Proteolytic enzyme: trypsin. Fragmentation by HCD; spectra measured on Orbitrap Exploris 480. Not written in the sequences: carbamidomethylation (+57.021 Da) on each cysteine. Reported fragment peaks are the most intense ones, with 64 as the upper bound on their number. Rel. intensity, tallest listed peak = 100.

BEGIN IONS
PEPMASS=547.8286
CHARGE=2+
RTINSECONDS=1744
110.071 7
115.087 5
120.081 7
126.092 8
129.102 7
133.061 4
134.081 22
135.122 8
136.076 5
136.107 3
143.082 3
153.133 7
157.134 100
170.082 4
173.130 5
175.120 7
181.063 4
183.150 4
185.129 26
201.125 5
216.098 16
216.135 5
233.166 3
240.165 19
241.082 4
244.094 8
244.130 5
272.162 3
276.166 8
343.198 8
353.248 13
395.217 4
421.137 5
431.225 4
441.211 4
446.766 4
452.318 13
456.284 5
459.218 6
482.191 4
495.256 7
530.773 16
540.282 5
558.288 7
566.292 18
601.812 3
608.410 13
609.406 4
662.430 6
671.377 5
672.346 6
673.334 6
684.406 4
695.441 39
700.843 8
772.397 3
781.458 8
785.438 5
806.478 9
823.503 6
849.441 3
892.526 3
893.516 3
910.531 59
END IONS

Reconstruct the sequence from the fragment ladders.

A neutral mass of 1093.643 Da follows from the precursor at m/z 547.8286 with charge 2+.

From the C-terminus, the y series, with water plus one proton (19.018) as its origin:
y1 153.133: +134.115 = K(+6.02)
y2 240.165: +87.032 = S
y3 353.248: +113.083 = L/I
y4 452.318: +99.070 = V
y(n) 608.410: +156.092 = maybe R, or G + V; order not shown
y(n) 695.441: +87.031 = S
y(n) 823.503: +128.062 = Q
y(n) 910.531: +87.028 = S
From the end of the y ladder to the whole peptide (MH+): 184.12 = maybe A + L/I; order not shown

b series, reading in from the N-terminus, initial value a proton (1.007):
b2 185.129: +184.122 = maybe A + L/I; order not shown
b3 272.162: +87.033 = S

Reading, N- to C-terminus: [gap 184.122]SQS[gap 156.092]VLSK(+6) (unresolved stretches are given as masses). L = Leu or Ile.

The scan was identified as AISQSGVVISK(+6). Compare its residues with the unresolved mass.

- AI: calculated 184.121, observed 184.122
- GV: calculated 156.090, observed 156.092
The peptide's calculated mass is 1093.644 Da.

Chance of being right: 99%
Marked peaks:
157.134	a_2
910.531	y_9
695.441	y_7
185.129	b_2
240.165	y_2
216.098	int SQ
353.248	y_3
608.410	y_6
452.318	y_4
806.478	y_8-NH3
343.198	int SGVV
135.122	y_1-H2O
153.133	y_1
823.503	y_8
244.130	int SGV
173.130	int IS-CO
201.125	int IS
446.766	y_9-H2O++
892.526	y_9-H2O
272.162	b_3
893.516	y_9-NH3
136.107	y_1-NH3